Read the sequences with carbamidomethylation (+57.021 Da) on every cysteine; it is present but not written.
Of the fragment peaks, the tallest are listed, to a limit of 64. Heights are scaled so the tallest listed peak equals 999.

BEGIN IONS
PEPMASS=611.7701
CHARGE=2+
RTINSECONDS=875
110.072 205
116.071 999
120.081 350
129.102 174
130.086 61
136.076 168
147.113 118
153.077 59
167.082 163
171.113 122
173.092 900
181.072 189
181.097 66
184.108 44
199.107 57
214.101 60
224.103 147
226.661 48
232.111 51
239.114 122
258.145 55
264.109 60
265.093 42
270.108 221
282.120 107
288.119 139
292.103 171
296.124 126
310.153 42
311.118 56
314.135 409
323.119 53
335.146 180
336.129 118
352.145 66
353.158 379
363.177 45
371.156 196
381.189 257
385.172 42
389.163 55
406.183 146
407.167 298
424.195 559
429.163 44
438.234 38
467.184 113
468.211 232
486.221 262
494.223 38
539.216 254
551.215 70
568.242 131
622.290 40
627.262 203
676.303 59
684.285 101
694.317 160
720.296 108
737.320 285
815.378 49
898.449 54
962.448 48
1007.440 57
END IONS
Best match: (carb)-HTAAPTDPTDGP (90%)
Mods: carbamylation on the N-terminus; Cleavages seen: 10 of 11; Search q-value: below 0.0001; Taxon: Mus musculus; Precursor neutral mass: 1221.526 Da; Order not fixed by the main ion series: P5-T6
Peak labels: immonium H at 110.072, y1 at 116.071, a1 at 153.077, internal PT-CO at 171.113, y2 at 173.092, b1 at 181.072, internal PT-H2O at 181.097, internal PT at 199.107, b2-H2O at 264.109, y3-H2O at 270.108, b2 at 282.120, y3 at 288.119, internal PTD-H2O at 296.124, internal PTD at 314.135, b3-H2O at 335.146, b3 at 353.158, y4-H2O at 371.156, internal APTD at 385.172, y4 at 389.163, b4-H2O at 406.183, b4 at 424.195, internal DPTD at 429.163, b9^2 at 468.211, y5 at 486.221, b6 at 622.290, internal PTDPTD at 627.262, y7-H2O at 684.285, b7 at 737.320

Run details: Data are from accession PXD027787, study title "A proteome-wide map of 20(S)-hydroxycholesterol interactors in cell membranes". Derived from Mus musculus. Sample conditions: strain: NIH3T3; material: cell lysate; extract: biotinylated 20(S)-hydroxycholesterol probe pulldown. Proteins were cut into peptides with trypsin. The experiment used HCD for fragmentation.